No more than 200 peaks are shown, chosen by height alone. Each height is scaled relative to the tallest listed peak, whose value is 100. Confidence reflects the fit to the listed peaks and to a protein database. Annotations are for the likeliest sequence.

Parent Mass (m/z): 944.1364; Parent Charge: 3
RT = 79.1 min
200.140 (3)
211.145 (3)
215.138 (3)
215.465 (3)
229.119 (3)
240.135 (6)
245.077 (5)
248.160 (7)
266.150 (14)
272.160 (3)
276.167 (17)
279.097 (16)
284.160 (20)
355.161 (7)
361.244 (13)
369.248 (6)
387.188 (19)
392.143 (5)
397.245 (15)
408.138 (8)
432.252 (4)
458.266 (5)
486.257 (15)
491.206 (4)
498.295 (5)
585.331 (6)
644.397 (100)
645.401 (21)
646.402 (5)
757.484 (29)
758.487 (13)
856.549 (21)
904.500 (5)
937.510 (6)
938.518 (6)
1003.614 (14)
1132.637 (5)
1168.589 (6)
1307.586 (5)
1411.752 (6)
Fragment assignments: 248.160 is y2 +TK, 361.244 is y3 +I, 644.397 is y6 +PSV, 757.484 is y7 +I, 856.549 is y8 +V, 1003.614 is y9 +F, 272.160 is b3 +SAL, 387.188 is b4 +D, 486.257 is b5 +V, 585.331 is b6 +V, 1307.586 is b13, 211.145 is int(IP), 215.138 is int(IT), 229.119 is int(LD), 245.077 is int(DE), 266.150 is int(PSV-H2O), 279.097 is int(YD), 284.160 is int(PSV), 392.143 is int(DEF), 397.245 is int(VIPS), 408.138 is int(YDE), 498.295 is int(PSVIT), 645.401 is y6 M+1, 646.402 is y6 M+2, 758.487 is y7 M+1
Likeliest peptide: SALDVVDDSYANGIYDEFVIPSVITK (0.90)
PTMs: none
Chemical formula: C128H196N28O44
Matched intensity: 81%
Bond coverage: 11 of 25
Protein match: 2,3-bisphosphoglycerate-independent phosphoglycerate mutase (gpmI, P39773)
Location: 215-240

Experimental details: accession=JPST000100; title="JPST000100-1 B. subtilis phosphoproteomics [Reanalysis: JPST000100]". Sample origin: Bacillus subtilis. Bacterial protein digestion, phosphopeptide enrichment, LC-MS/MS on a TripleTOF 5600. The sample: extract: phosphopeptide enrichment. Digestion of the proteins employed trypsin. Data acquired on TripleTOF 5600.